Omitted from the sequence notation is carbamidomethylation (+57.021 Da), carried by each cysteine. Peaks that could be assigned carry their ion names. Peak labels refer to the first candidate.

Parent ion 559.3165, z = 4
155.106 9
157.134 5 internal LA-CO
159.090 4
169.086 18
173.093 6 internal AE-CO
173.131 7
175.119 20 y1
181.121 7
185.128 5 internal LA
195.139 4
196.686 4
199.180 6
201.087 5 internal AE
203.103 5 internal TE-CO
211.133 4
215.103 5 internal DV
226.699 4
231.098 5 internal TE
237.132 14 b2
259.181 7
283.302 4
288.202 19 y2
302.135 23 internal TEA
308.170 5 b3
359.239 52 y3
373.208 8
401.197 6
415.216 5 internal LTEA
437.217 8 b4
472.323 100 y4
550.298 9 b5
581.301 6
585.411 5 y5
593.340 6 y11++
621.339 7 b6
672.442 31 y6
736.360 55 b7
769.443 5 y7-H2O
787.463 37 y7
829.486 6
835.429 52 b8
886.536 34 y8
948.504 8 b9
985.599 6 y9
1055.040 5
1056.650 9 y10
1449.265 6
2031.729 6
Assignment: VHAELADVLTEAVVDSILAIR (very high, 99%)
Theoretical neutral mass: 2233.2318 Da
Error: +2.3 ppm
Bond coverage: 19 of 20
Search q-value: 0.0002
From protein: T-complex protein 1 subunit zeta (Cct6a, P80317)
Protein positions: 160-180
Protein's organism: Mus musculus
Precursor neutral mass: 2233.237 Da
Order taken from the database: V1-H2

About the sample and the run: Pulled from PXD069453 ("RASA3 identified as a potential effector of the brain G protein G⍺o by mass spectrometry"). Source organism: Mus musculus. Recorded for this sample: material: whole brain lysate immunoprecipitate; treatment: anti-Gαo IP, GDP; dose: 100 µM nucleotide; extract: gel plug in-gel tryptic digest. Proteins were proteolysed with trypsin. The spectra come from Q Exactive Plus, and fragmentation was by HCD.